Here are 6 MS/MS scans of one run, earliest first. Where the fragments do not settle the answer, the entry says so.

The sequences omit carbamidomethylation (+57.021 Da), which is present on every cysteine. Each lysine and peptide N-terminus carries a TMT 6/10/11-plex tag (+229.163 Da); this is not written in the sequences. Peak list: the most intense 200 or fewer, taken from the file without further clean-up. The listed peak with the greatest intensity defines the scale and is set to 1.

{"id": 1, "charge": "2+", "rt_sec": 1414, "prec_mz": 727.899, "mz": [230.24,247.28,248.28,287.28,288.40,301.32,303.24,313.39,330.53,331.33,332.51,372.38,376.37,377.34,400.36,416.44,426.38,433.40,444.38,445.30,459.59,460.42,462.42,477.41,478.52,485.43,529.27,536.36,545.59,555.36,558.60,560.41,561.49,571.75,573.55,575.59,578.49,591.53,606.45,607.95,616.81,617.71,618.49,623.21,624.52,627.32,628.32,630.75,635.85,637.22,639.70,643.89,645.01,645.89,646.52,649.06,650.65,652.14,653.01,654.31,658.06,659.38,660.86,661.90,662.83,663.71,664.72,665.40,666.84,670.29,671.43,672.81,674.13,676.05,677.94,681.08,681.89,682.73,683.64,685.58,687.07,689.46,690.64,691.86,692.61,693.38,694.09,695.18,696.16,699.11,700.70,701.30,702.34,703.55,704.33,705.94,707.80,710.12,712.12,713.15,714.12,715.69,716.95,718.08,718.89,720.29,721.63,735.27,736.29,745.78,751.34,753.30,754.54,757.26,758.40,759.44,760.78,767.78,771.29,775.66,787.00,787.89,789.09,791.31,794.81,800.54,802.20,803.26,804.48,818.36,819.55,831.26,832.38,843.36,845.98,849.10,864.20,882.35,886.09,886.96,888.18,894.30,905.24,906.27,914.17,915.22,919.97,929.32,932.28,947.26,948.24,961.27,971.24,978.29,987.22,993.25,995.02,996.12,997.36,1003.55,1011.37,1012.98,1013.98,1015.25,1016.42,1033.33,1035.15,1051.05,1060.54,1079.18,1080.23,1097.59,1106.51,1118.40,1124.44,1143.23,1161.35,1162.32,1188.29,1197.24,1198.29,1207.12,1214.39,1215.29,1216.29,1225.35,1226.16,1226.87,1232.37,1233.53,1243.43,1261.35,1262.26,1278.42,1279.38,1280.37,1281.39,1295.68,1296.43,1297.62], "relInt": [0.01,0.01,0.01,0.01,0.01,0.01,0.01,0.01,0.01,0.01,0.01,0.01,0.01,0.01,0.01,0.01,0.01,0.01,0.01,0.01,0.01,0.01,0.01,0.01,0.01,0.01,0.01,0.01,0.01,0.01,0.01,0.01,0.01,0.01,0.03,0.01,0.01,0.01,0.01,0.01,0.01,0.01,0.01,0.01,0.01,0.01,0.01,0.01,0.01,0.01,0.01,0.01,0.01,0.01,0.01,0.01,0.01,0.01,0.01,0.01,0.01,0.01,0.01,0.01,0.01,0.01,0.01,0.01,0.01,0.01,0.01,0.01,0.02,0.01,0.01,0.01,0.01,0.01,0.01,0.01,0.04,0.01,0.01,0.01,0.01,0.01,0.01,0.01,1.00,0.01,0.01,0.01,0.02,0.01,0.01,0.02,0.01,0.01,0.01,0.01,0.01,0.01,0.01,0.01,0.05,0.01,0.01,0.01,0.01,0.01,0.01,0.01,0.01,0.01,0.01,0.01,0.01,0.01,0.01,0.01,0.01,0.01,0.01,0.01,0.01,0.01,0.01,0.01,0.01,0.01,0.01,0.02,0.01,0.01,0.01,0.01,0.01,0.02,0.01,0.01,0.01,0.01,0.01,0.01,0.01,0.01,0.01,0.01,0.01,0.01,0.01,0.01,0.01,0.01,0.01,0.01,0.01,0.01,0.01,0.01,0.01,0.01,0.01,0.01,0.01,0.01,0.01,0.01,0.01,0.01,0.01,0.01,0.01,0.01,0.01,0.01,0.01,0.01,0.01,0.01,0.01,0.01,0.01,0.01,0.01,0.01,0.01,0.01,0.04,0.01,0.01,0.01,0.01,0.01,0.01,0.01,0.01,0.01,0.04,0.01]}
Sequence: TLEEEM(+15.99)TK
Estimated probability: 0.65
Fragment matches: 573.55 (b3) | 702.34 (b4) | 718.89 (parent-H2O++) | 831.26 (b5) | 832.38 (b5 isotope)

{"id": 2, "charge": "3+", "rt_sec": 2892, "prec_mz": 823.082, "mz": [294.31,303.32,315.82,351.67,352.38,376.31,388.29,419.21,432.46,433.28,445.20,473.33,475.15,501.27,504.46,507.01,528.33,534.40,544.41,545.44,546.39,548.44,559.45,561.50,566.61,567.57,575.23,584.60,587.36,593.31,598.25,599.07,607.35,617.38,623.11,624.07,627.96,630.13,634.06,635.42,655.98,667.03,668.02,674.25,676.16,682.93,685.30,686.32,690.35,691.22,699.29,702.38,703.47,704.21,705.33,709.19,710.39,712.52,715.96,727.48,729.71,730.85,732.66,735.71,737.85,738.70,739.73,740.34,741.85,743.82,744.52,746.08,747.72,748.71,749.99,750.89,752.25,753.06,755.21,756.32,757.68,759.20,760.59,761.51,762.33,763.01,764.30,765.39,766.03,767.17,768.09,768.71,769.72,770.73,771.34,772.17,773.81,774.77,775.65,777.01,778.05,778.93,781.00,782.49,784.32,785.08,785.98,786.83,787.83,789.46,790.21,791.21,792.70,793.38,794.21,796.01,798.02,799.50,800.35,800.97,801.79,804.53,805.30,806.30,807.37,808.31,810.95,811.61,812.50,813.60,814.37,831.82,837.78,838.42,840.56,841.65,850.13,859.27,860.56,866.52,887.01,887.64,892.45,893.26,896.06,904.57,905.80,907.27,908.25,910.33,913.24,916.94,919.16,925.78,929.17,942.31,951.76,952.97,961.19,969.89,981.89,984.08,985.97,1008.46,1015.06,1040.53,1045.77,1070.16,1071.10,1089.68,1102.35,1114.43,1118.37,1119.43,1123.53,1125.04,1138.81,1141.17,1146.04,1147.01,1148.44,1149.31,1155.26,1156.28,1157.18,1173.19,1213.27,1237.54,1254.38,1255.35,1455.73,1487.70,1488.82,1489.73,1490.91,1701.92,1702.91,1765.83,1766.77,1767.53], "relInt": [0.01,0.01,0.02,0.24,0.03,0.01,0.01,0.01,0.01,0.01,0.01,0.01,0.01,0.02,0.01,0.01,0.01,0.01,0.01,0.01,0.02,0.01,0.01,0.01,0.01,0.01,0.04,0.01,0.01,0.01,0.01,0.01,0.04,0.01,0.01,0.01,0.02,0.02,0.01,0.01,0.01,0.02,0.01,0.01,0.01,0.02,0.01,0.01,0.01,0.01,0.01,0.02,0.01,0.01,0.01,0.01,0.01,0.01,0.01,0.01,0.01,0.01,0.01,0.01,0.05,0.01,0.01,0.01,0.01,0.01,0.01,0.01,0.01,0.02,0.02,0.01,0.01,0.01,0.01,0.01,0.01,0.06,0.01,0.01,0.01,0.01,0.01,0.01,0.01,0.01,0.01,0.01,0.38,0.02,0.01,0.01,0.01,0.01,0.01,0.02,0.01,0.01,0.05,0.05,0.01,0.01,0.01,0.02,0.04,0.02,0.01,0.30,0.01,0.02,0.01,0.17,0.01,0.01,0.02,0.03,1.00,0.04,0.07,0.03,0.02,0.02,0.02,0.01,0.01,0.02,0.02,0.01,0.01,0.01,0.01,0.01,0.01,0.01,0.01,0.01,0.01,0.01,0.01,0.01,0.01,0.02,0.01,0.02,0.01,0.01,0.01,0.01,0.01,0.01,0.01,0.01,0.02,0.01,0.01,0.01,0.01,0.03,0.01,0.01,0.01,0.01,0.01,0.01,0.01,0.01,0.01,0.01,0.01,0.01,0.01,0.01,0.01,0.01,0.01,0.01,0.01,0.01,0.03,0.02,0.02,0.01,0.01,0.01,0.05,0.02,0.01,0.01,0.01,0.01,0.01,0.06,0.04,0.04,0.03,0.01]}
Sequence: KN(+0.98)YM(+15.99)SNPSYNYEIVNR
Estimated probability: 0.95
Modifications: deamidation on N2 and oxidation on M4
Residues whose order the peaks leave open: K1-N2, M4-N6, P7-Y9, N10-Y11, I13-R16
Fragment matches: 315.82 (y5++) | 351.67 (b2++) | 607.35 (b6++) | 627.96 (y10++) | 702.38 (b2) | 703.47 (b2 isotope) | 781.00 (b9++) | 801.79 (y13++) | 984.08 (b12++) | 1765.83 (y14) | 1766.77 (y14 isotope)

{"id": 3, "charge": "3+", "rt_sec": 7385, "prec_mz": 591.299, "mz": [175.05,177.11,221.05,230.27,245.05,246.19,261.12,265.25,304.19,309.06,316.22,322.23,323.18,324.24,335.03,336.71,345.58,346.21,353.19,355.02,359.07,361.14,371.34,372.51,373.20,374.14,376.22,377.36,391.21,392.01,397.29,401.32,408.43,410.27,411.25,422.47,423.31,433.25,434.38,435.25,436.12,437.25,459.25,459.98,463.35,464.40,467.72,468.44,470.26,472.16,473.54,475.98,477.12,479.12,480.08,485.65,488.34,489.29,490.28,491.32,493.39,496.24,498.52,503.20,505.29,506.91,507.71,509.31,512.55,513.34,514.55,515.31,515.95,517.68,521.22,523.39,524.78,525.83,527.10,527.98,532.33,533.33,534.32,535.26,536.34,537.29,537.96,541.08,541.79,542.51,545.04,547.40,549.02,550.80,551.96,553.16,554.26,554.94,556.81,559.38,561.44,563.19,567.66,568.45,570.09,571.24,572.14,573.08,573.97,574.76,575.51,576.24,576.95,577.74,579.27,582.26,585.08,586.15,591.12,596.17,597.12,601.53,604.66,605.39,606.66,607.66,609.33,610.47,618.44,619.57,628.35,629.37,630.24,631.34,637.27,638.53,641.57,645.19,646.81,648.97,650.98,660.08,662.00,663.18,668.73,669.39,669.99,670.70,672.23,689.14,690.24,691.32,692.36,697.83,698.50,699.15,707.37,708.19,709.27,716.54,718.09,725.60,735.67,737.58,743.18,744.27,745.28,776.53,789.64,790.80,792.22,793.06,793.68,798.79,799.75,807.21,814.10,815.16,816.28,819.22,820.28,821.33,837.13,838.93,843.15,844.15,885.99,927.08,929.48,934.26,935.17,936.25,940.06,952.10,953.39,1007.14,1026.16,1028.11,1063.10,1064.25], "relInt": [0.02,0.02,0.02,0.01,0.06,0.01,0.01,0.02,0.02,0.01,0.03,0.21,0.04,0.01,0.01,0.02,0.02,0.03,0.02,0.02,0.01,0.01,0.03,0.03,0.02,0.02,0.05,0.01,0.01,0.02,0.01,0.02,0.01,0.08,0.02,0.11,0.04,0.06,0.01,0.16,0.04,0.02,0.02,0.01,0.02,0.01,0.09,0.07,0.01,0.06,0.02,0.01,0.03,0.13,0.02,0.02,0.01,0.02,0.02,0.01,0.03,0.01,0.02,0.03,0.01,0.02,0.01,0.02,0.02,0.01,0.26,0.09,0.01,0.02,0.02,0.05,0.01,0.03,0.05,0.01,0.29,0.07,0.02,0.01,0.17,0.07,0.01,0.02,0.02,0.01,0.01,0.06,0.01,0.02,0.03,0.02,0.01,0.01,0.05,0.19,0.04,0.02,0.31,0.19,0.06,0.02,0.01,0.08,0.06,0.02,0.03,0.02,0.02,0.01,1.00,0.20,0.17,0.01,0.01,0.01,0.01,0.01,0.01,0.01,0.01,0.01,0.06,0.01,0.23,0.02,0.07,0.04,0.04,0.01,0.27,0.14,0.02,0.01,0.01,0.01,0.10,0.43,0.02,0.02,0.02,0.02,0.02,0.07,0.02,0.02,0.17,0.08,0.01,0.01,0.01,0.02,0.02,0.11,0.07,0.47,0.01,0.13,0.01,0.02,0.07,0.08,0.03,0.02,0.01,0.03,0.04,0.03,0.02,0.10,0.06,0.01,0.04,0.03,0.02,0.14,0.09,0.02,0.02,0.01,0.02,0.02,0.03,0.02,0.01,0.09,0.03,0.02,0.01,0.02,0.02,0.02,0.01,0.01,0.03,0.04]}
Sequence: EISMEDEATTLFR selected as M+1
Estimated probability: 0.99
Modifications: only the fixed ones
Residues whose order the peaks leave open: E1-I2
Fragment matches: 322.23 (y2) | 410.27 (y7-H2O++ or b5++) | 435.25 (y3) | 436.12 (y3 isotope) | 467.72 (b6++ or y8-H2O++) | 472.16 (b2) | 532.33 (b7++ or y9-H2O++) | 536.34 (y4) | 537.29 (y4 isotope) | 559.38 (b3) | 567.66 (b8++) | 585.08 (parent-H2O+++) | 618.44 (b9++) | 637.27 (y5) | 660.08 (b10-H2O++) | 690.24 (b4) | 691.32 (b4 isotope) | 708.19 (y6) | 716.54 (b11-H2O++) | 725.60 (b11++) | 798.79 (b12++) | 819.22 (b5) | 820.28 (b5 isotope) | 934.26 (b6) | 935.17 (b6 isotope)

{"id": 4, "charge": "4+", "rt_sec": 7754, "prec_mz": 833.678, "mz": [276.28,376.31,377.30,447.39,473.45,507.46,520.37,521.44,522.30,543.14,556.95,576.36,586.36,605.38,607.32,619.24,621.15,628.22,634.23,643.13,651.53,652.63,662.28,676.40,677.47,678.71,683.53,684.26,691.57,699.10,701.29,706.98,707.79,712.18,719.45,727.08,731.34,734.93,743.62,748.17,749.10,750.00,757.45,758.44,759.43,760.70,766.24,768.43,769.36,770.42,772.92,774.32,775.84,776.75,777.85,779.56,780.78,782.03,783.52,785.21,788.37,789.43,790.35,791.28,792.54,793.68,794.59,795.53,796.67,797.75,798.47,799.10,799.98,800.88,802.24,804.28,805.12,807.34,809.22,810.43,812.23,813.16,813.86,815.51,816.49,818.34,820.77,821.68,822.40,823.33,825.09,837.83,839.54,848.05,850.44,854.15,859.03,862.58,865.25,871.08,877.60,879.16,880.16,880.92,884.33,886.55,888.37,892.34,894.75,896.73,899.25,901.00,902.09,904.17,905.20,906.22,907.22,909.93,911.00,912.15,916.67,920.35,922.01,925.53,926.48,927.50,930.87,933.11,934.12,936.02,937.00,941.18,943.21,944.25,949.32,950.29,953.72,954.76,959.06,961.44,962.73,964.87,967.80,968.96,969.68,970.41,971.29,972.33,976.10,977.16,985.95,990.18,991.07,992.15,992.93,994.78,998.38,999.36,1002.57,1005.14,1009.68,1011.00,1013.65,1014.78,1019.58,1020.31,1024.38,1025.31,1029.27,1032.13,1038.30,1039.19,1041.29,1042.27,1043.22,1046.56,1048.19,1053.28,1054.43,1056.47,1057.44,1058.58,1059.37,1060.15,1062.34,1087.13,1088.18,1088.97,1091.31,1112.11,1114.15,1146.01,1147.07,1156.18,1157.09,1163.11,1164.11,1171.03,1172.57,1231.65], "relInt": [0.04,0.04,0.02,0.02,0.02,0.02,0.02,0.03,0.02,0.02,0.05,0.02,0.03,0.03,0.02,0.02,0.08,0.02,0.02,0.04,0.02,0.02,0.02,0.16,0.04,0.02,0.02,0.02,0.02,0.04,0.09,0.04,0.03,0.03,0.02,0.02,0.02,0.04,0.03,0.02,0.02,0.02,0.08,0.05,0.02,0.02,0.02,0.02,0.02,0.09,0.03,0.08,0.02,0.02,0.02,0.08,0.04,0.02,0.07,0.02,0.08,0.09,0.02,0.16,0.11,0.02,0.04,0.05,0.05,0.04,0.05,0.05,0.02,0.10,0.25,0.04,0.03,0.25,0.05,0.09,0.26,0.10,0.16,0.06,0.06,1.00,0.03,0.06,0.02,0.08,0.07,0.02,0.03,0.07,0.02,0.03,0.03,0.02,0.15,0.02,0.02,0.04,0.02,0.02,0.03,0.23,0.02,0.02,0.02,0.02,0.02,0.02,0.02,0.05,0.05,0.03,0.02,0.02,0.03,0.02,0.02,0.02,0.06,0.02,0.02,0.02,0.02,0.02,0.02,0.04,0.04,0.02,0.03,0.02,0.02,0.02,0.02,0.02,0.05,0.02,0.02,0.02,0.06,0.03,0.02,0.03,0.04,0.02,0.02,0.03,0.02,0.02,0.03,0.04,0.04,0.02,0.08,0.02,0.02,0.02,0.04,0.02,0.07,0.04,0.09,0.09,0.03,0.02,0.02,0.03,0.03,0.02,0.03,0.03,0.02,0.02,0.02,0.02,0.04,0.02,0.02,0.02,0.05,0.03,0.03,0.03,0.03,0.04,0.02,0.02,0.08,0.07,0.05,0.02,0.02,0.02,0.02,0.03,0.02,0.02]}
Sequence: EVKPTVQCICM(+15.99)NLQDHLN(+0.98)GLTETR
Estimated probability: 0.95
Modifications: oxidation on M11 and deamidation on N18
Residues whose order the peaks leave open: E1-K3, V6-C8, I9-H16, G19-E22, T23-R24
Fragment matches: 676.40 (y6) | 677.47 (y6 isotope) | 701.29 (b8++) | 791.28 (y7) | 807.34 (y20+++) | 810.43 (b16+++) | 815.51 (b3) | 886.55 (y8-H2O or b18+++) | 1013.65 (b5) | 1014.78 (b5 isotope) | 1019.58 (b22+++)

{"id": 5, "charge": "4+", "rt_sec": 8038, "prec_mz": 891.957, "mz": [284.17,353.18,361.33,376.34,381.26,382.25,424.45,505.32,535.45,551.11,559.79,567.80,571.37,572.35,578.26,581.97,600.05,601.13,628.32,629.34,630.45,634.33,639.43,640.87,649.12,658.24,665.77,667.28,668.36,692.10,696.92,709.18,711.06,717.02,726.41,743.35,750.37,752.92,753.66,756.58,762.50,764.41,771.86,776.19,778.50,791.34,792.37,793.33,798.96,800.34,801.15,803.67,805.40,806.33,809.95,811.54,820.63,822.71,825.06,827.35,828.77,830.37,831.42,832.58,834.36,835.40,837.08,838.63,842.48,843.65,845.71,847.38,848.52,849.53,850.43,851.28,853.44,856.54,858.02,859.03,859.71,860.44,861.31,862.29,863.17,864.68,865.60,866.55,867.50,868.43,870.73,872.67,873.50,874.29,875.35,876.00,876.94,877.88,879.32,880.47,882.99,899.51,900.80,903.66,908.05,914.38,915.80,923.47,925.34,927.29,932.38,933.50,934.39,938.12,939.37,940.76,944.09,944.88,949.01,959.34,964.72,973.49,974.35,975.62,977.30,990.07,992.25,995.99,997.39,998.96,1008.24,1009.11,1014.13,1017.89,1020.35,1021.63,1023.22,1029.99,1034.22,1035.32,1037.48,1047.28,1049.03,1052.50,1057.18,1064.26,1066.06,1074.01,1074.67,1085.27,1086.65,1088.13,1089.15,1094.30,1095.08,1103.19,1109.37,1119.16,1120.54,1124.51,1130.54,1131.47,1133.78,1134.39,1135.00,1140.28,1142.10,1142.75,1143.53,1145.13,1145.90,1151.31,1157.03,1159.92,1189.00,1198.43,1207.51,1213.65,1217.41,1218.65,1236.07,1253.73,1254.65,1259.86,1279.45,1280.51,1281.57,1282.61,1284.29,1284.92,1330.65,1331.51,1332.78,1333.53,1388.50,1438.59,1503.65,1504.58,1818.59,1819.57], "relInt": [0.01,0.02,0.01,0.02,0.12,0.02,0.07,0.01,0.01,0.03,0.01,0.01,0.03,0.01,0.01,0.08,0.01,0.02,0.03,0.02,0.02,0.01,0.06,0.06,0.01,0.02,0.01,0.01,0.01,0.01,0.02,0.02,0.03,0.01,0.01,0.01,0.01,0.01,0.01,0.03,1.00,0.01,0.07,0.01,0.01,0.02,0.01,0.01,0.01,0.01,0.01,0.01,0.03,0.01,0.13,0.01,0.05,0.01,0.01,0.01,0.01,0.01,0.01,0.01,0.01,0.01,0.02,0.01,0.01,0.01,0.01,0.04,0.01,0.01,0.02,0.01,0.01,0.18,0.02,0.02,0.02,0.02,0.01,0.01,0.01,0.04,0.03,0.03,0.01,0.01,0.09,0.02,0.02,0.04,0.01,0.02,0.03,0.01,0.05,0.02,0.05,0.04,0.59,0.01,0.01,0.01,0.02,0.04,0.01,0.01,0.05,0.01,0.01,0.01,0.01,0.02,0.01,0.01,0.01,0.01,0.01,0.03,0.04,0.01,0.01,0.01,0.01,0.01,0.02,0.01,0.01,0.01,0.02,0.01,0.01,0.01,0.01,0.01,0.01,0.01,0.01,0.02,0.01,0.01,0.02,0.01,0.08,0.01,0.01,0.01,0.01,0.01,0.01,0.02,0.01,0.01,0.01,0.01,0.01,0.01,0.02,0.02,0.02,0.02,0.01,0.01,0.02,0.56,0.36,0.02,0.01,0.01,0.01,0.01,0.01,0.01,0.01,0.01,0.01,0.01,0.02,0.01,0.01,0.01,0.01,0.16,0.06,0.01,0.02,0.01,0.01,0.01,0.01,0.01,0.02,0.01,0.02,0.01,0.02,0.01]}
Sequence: LLDSLEPPGEPGPSTNIPEN(+0.98)DTVDGREEK
Estimated probability: 0.95
Modifications: deamidation on N20
Residues whose order the peaks leave open: L1-D3, S4-L5, P7-E10, P11-G12, P13-T15, I17-E19, T22-D24, G25-K29
Fragment matches: 424.45 (y5++) | 571.37 (b3) | 572.35 (b3 isotope) | 581.97 (y8++) | 639.43 (y9++) | 696.92 (y10++) | 762.50 (y19+++) | 809.95 (b14++ or y12++) | 847.38 (y5) | 848.52 (y5 isotope) | 860.44 (b15++) | 866.55 (y13++) | 872.67 (a6) | 900.80 (b6) | 923.47 (y14++) | 932.38 (y24+++) | 1066.06 (y17++) | 1133.78 (b9-H2O) | 1142.75 (y19++) | 1280.51 (b10) | 1281.57 (b10 isotope)

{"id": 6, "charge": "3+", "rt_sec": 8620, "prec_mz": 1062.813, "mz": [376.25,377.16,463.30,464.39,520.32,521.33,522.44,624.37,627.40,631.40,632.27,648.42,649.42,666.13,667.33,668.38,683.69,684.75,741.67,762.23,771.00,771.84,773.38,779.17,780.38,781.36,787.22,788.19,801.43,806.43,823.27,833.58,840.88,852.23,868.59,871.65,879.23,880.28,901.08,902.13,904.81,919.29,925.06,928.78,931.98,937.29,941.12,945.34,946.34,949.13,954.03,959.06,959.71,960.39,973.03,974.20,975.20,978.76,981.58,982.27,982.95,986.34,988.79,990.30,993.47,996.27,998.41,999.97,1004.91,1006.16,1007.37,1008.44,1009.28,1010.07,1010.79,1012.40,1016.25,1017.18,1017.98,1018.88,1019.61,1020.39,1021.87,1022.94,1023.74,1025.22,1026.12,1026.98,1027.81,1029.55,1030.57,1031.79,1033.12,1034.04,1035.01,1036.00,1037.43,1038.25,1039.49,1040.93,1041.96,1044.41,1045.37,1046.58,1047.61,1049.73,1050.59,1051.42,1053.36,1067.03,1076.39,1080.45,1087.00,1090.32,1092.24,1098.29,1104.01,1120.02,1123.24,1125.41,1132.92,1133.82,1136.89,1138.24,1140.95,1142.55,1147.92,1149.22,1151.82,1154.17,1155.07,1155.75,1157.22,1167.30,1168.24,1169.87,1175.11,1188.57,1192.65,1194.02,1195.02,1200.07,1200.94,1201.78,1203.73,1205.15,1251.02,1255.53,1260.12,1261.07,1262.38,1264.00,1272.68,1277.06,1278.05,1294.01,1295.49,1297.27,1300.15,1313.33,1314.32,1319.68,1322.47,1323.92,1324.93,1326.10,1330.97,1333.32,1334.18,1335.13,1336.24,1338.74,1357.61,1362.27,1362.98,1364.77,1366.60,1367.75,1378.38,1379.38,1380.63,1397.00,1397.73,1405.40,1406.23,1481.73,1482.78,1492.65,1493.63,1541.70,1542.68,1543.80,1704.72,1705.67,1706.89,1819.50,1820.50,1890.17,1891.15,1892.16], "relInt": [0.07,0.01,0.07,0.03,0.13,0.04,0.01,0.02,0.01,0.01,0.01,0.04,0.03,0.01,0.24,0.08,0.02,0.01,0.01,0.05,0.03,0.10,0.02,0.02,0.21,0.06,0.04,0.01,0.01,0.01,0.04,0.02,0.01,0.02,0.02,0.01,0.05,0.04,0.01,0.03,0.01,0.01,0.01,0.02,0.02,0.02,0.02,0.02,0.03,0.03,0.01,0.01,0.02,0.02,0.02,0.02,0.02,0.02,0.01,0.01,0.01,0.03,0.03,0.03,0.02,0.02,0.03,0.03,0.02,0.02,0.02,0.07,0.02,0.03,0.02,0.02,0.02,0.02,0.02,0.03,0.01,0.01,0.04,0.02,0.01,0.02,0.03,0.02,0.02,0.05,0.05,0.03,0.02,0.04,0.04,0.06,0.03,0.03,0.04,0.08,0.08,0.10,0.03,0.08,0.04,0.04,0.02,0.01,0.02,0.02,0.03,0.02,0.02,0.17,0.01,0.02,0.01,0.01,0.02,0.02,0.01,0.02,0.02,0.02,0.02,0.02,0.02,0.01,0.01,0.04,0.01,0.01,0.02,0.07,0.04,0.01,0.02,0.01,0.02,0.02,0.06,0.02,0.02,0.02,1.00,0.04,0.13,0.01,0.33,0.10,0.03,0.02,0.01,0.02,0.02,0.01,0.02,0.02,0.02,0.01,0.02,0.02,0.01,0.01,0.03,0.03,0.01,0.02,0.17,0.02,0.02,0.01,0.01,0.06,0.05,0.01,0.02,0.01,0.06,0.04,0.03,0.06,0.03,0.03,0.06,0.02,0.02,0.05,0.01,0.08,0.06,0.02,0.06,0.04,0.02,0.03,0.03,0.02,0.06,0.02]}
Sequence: AYCYN(+0.98)GMCQYYDAQCQVIFGSK selected as M+1
Estimated probability: 0.90
Modifications: deamidation on N5
Residues whose order the peaks leave open: A1-Y4, N5-M7, C8-Q9, A13-V17
Fragment matches: 376.25 (y1) | 377.16 (y1 isotope) | 463.30 (y2) | 520.32 (y3) | 521.33 (y3 isotope) | 667.33 (y4) | 668.38 (y4 isotope) | 780.38 (y5) | 781.36 (y5 isotope) | 787.22 (b4) | 788.19 (b4 isotope) | 1090.32 (b7) | 1200.07 (y18++) | 1203.73 (b17++) | 1251.02 (b18-H2O++) | 1260.12 (b18++) | 1366.60 (y10) | 1367.75 (y10 isotope) | 1378.38 (b9) | 1379.38 (b9 isotope) | 1541.70 (b10) | 1542.68 (b10 isotope) | 1704.72 (b11) | 1705.67 (b11 isotope)

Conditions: In terms of species, the sample is from Homo sapiens. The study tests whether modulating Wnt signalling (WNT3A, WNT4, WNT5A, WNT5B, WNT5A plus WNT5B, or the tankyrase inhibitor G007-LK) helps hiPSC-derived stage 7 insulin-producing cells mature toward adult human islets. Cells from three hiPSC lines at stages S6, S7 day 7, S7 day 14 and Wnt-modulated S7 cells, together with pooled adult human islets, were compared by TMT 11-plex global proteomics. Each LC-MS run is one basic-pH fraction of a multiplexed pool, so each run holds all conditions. Recorded for this sample: run type: fraction series; material: hiPSC-derived pancreatic endocrine cells and adult pancreatic islets (mixed in TMT pool); extract: basic pH reversed-phase peptide fraction. Protease: trypsin. Recorded with CID fragmentation (instrument: Orbitrap Fusion). MS2 resolution: low (0.5 m/z tolerance).